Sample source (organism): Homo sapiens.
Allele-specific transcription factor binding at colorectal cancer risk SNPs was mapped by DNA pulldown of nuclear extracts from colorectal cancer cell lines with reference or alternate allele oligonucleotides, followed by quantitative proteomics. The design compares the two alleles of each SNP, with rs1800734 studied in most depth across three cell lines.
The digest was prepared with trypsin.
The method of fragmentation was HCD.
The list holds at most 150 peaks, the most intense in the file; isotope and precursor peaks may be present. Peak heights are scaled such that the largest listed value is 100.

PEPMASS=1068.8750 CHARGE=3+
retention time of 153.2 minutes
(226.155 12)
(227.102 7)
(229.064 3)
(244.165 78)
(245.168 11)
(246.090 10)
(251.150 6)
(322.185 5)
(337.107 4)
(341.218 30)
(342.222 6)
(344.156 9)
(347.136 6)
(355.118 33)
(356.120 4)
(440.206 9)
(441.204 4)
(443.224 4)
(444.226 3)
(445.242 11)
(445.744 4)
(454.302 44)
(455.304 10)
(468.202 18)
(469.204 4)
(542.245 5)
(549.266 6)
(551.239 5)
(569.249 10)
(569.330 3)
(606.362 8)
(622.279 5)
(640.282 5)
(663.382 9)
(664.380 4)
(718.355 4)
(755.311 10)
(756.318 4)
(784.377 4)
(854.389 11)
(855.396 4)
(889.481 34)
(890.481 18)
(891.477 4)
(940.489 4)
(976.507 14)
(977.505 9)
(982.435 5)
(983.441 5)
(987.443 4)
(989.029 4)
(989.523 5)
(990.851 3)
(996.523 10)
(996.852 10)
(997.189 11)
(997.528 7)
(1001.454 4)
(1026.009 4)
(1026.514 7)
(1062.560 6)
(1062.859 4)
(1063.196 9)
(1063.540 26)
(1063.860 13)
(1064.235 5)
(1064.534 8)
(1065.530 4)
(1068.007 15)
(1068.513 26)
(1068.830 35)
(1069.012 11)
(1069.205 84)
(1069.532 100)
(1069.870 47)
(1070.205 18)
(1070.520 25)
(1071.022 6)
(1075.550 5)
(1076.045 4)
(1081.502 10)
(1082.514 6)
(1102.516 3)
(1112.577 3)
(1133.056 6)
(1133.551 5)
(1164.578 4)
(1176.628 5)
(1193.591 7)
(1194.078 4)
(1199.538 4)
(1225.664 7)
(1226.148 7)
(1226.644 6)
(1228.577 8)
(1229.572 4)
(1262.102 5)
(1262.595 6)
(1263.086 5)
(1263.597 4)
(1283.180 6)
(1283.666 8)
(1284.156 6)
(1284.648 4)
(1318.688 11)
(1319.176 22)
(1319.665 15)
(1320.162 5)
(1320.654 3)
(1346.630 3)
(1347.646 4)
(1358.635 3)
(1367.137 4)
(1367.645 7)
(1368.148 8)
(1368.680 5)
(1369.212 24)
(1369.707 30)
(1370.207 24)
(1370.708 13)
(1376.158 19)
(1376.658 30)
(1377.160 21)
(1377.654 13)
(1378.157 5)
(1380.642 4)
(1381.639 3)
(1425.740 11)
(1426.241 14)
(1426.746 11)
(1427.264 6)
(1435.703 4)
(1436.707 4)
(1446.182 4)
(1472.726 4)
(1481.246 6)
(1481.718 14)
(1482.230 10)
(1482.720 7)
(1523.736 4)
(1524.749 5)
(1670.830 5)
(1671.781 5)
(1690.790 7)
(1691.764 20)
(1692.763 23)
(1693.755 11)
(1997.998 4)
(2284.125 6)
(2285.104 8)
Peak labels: 226.16 -> y2-H2O; 227.10 -> internal-PE; 244.17 -> y2; 245.17 -> y2 M+1; 251.15 -> internal-HL; 337.11 -> b3-H2O; 355.12 -> b3; 356.12 -> b3 M+1; 440.21 -> a4; 454.30 -> y4; 455.30 -> y4 M+1; 468.20 -> b4; 469.20 -> b4 M+1; 551.24 -> b5-H2O; 569.25 -> b5; 569.33 -> y5; 622.28 -> b6-H2O; 640.28 -> b6; 755.31 -> b7; 756.32 -> b7 M+1; 854.39 -> b8; 855.40 -> b8 M+1; 940.49 -> y8; 982.44 -> b9; 983.44 -> b9 M+1; 989.03 -> y17²⁺; 989.52 -> y17²⁺ M+1; 996.52 -> y26³⁺; 996.85 -> y26³⁺ M+1; 997.19 -> y26³⁺ M+2; 997.53 -> y26³⁺ M+3; 1026.01 -> b18²⁺; 1026.51 -> b18²⁺ M+1; 1062.56 -> y18²⁺; 1062.86 -> parent-H2O³⁺; 1063.20 -> parent-NH3³⁺; 1063.54 -> parent-NH3³⁺ M+1; 1075.55 -> b19²⁺; 1076.05 -> b19²⁺ M+1; 1081.50 -> b10; 1082.51 -> b10 M+1; 1133.06 -> b20²⁺; 1133.55 -> b20²⁺ M+1; 1225.66 -> y21²⁺; 1228.58 -> b11; 1229.57 -> b11 M+1; 1262.10 -> b22²⁺; 1262.60 -> b22²⁺ M+1; 1263.09 -> b22²⁺ M+2; 1263.60 -> b22²⁺ M+3; 1283.18 -> y22²⁺; 1318.69 -> y23²⁺; 1367.14 -> b24-H2O²⁺; 1367.65 -> b24-H2O²⁺ M+1; 1368.15 -> b24-H2O²⁺ M+2; 1369.21 -> y24²⁺; 1369.71 -> y24²⁺ M+1; 1370.21 -> y24²⁺ M+2; 1370.71 -> y24²⁺ M+3; 1376.16 -> b24²⁺; 1376.66 -> b24²⁺ M+1; 1377.16 -> b24²⁺ M+2; 1377.65 -> b24²⁺ M+3; 1425.74 -> y25²⁺; 1426.24 -> y25²⁺ M+1; 1426.75 -> y25²⁺ M+2; 1472.73 -> b26-NH3²⁺; 1481.25 -> b26²⁺; 1481.72 -> b13; 1482.72 -> b13 M+1; 1690.79 -> b15-NH3
Sequence: C[+57.0215]GHLTADVQVFPRPEPFVVDEEIDPIPK
Confidence in the match: confident
Modified residues: carbamidomethylation on C1
Chemical formula: C145H222N36O44S
Share of listed intensity explained: 47%
Protein match: Integrator complex subunit 14 (INTS14, Q96SY0)
Location: 218-245
Species: Homo sapiens
Precursor neutral mass: 3203.603 Da